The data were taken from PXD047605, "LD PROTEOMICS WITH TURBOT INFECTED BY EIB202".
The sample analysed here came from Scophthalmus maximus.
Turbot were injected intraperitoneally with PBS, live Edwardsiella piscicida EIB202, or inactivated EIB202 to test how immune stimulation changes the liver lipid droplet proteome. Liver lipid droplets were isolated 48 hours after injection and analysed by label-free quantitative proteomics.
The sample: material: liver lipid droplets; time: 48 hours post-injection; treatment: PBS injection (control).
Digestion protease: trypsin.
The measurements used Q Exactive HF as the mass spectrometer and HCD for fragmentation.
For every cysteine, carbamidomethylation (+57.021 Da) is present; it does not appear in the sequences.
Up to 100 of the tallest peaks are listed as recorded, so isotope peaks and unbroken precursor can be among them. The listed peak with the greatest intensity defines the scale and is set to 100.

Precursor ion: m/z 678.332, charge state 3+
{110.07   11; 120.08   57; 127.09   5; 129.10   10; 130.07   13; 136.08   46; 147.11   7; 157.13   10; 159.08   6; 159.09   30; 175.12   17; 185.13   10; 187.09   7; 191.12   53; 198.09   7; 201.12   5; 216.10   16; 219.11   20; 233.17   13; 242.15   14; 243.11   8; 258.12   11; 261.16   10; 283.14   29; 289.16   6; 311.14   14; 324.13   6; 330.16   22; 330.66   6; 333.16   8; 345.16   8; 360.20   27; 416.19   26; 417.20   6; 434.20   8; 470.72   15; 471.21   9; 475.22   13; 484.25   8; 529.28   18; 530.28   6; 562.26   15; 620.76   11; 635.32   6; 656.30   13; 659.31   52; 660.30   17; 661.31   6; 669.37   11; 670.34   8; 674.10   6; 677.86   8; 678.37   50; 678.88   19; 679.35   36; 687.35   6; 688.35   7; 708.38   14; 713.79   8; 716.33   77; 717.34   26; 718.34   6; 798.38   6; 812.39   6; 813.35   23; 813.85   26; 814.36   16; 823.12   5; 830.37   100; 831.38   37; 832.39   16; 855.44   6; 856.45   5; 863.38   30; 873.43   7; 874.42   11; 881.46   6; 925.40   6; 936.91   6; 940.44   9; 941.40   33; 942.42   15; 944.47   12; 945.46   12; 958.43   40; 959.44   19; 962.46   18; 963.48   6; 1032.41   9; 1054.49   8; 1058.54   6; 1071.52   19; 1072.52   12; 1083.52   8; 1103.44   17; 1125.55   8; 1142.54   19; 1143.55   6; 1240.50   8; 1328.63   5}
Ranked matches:
- AFNTLSAWALQNGPSDANR (99%)
PTMs: none | Elemental formula: C88H133N27O29 | Calculated monoisotopic mass: 2031.9763 Da | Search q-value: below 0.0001
Fragment assignments: 120.08 is Imm-F | 157.13 is int. AL-CO | 159.08 is int. SA | 159.09 is Imm-W | 175.12 is y1 | 185.13 is int. AL | 191.12 is a2 | 198.09 is int. NT-H2O | 201.12 is int. LS | 216.10 is int. NT | 219.11 is b2 | 242.15 is int. LQ | 243.11 is int. QN | 258.12 is int. AW | 289.16 is y2 | 330.16 is y6²⁺ | 330.66 is y6²⁺ isotope | 333.16 is b3 | 345.16 is int. SAW | 360.20 is y3 | 416.19 is b4-H2O | 417.20 is b4-H2O isotope | 434.20 is b4 | 470.72 is y9-H2O²⁺ | 471.21 is y9-NH3²⁺ | 475.22 is y4 | 529.28 is b5-H2O | 562.26 is y5 | 659.31 is y6 | 687.35 is b7-H2O | 716.33 is y7 | 717.34 is y7 isotope | 718.34 is y7 2nd isotope | 813.35 is y8-NH3 | 814.36 is y8-NH3 isotope | 830.37 is y8 | 831.38 is y8 isotope | 832.39 is y8 2nd isotope | 873.43 is b8-H2O | 874.42 is b8-NH3 | 941.40 is y9-NH3 | 944.47 is b9-H2O | 945.46 is b9-NH3 | 958.43 is y9 | 959.44 is y9 isotope | 962.46 is b9 | 1054.49 is y10-NH3 | 1058.54 is b10-NH3 | 1071.52 is y10 | 1142.54 is y11 | 1143.55 is y11 isotope | 1328.63 is y12